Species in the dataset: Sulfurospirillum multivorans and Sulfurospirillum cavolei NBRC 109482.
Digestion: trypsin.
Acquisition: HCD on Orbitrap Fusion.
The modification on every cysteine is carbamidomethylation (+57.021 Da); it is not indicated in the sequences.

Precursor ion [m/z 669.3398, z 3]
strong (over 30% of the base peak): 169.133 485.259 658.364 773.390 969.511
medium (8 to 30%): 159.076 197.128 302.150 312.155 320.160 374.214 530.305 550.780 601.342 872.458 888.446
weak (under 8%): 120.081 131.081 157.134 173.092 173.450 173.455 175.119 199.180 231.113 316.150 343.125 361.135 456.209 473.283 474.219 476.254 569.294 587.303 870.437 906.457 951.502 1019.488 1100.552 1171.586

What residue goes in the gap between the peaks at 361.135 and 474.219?
For a gap of 113.084, the match is leucine or isoleucine (L/I), with residue mass 113.084.

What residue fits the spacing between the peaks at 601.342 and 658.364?
Spacing 57.022 -> glycine (G), residue mass 57.021.

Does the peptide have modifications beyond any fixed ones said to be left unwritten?
Yes, the following: deamidation on N13.

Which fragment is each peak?
y8 at 773.390 | y10 at 969.511 | y10++ at 485.259 | y7 at 658.364 | PV-CO internal at 169.133 | y5 at 530.305 | y9 at 872.458 | PV internal at 197.128 | y3 at 374.214 | b9-H2O at 888.446 | FTA-H2O internal at 302.150 | PVN(deam) internal at 312.155 | y6 at 601.342 | y11++ at 550.780 | b2 at 159.076 | FTA internal at 320.160 | b5-H2O at 456.209 | b6-H2O at 569.294 | imm. F at 120.081 | b9 at 906.457 | b10-H2O at 1019.488 | b6 at 587.303 | a2 at 131.081 | TA internal at 173.092 | y11 at 1100.552 | y1 at 175.119 | b4 at 361.135 | SDL internal at 316.150 | y12 at 1171.586 | b5 at 474.219 | y4 at 473.283 | b4-H2O at 343.125

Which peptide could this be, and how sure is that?
GTSDLLFTAMPVN(deam)GAGVAQR
Confidence: very strong, 99%
Runners-up: none found

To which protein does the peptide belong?
Porin (SMUL_3013, A0AA86DZD5, Sulfurospirillum multivorans), residues 300 to 319.

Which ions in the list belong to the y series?
y1, y3, y4, y5, y6, y7, y8, y9, y10, y11 and y12.

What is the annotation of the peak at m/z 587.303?
The peak at m/z 587.303 belongs to b6, i.e. the first 6 residues (GTSDLL), charge 1+.

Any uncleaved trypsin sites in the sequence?
Zero.